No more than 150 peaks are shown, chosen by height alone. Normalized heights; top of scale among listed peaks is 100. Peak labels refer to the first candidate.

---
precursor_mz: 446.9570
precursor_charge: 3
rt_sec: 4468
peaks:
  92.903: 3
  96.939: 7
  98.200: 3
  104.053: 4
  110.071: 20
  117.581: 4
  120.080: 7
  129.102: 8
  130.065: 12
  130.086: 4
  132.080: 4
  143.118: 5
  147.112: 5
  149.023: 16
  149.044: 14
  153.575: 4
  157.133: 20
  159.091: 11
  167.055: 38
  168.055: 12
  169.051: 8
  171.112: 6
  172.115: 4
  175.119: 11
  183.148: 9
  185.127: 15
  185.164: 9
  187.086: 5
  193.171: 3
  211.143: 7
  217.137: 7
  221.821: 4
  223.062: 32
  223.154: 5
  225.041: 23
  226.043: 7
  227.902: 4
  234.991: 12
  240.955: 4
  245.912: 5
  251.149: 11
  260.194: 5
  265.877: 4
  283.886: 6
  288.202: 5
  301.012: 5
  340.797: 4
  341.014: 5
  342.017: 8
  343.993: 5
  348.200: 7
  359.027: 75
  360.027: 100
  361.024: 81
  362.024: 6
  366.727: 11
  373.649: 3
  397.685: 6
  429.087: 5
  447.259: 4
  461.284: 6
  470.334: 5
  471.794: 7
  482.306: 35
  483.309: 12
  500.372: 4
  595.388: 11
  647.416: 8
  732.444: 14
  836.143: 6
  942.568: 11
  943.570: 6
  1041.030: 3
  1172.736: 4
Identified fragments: 175.119 [y1], 288.202 [y2], 482.306 [y4], 595.388 [y5], 732.444 [y6], 366.727 [y6^2], 471.794 [y8^2], 185.127 [b2], 157.133 [a2], 110.071 [Imm-H], 483.309 [y4 iso1]
ID: LAVLPIHLPPLR (0.99)
Mods: none
Molecular formula: C65H111N17O13
Calculated monoisotopic mass: 1337.8547 Da
Cleavages seen: 7 of 11
Protein: Sensory sigma-54 dependent transcriptional regulator (NITMOv2_3989, A0A0K2GHD5)
Protein positions: 318-329
Protein's organism: Nitrospira moscoviensis
Precursor neutral mass: 1337.849 Da
Order not fixed by the main ion series: L1-A2, V3-L4, P5-I6

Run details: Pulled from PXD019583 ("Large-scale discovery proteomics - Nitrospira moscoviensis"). The sample was obtained from Nitrospira moscoviensis. Sample details: run type: fraction series; strain: M-1; genome: NZ_CP011801.1; material: cells; medium: NOB mineral salts medium with nitrite; setting: membrane bioreactor, steady state; extract: soluble protein fraction, high pH reversed-phase fractionated; fraction: high pH fraction 8. Digested with trypsin. Which instrument? Q Exactive.